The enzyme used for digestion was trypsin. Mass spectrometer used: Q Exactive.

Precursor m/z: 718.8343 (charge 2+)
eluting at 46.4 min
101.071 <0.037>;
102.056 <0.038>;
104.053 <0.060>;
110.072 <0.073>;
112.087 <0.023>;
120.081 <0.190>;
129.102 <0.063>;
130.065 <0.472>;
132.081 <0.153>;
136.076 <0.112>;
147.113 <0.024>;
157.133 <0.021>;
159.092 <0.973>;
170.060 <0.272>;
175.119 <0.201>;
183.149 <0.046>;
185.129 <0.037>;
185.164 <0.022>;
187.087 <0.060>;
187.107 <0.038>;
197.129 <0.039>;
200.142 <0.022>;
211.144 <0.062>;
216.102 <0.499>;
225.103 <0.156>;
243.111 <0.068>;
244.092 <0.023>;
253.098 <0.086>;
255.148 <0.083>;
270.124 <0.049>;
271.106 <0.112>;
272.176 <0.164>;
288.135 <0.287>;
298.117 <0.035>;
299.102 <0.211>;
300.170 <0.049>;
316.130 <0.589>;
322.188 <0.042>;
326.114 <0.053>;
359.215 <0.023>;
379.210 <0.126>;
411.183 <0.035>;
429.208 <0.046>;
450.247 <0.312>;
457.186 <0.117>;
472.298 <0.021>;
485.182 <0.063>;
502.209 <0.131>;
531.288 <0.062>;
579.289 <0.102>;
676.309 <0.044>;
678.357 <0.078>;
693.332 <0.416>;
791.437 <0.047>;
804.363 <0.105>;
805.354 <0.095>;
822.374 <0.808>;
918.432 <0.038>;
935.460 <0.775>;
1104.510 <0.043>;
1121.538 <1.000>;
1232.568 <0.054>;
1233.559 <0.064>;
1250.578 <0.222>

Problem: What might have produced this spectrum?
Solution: WEWLENEAGFR
Match confidence: 99%

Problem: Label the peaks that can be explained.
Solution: 102.056 [imm(E)]; 112.087 [imm(R-NH3)]; 120.081 [imm(F)]; 159.092 [imm(W)]; 175.119 [y1+]; 244.092 [internal EN]; 272.176 [internal WL-CO]; 288.135 [a2+]; 298.117 [b2-H2O+]; 300.170 [internal WL]; 316.130 [b2+]; 322.188 [y2+]; 379.210 [y3+]; 450.247 [y4+]; 502.209 [b3+]; 579.289 [y5+]; 676.309 [y6-NH3+]; 693.332 [y6+]; 804.363 [y7-H2O+]; 805.354 [y7-NH3+]; 822.374 [y7+]; 918.432 [y8-NH3+]; 935.460 [y8+]; 1104.510 [y9-NH3+]; 1121.538 [y9+]; 1232.568 [y10-H2O+]; 1233.559 [y10-NH3+]; 1250.578 [y10+]

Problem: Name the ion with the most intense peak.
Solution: Identity of m/z 1121.538: y9+ - the last 9 residues (WLENEAGFR), charge 1+.

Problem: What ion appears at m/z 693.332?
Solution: That peak, m/z 693.332, is y6+: the last 6 residues (NEAGFR), charge 1+.

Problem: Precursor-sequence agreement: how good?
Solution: We calculate m/z 718.8333, so the error is +1.4 ppm.